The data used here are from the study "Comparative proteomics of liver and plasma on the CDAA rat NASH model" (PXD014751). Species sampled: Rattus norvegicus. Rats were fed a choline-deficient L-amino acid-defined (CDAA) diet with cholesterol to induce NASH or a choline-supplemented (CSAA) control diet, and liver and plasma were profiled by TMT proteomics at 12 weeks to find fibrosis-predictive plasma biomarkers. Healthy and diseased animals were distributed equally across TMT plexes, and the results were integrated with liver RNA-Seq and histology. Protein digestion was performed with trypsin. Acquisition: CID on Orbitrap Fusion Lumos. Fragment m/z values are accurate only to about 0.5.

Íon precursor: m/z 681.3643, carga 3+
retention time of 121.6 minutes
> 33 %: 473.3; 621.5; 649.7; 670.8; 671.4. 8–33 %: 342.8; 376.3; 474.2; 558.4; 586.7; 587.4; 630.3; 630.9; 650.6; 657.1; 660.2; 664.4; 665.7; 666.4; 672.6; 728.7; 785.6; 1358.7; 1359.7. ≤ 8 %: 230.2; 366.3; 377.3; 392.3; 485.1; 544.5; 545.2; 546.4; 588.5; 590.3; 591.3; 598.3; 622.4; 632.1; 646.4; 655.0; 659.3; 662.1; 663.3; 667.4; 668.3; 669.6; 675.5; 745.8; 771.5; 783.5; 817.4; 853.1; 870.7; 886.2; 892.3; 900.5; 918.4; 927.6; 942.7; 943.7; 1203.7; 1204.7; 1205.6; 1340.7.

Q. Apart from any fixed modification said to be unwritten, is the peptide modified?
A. Yes, record a TMT 6/10/11-plex tag on the N-terminus and a TMT 6/10/11-plex tag on K14.

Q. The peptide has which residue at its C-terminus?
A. K, lysine.

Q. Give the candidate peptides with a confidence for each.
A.
1) (+229.16)-WHQTADFGSVPNPK(+229.16) - 99%

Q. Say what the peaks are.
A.
  342.8 y4 2+
  376.3 y1
  377.3 y1 iso1
  473.3 y2
  474.2 y2 iso1
  558.4 b7 2+
  586.7 b8 2+ or y9-H2O 2+
  587.4 y3
  588.5 y3 iso1
  621.5 b9-H2O 2+
  630.3 b9 2+
  663.3 b3-H2O
  664.4 b3-NH3
  666.4 y4-H2O
  670.8 b10-H2O 2+
  728.7 b11 2+
  783.5 y5
  785.6 b12 2+
  870.7 y6
  927.6 y7
  1340.7 b10-H2O
  1358.7 b10
  1359.7 b10 iso1

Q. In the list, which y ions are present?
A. y1, y2, y3, y4, y5, y6 and y7.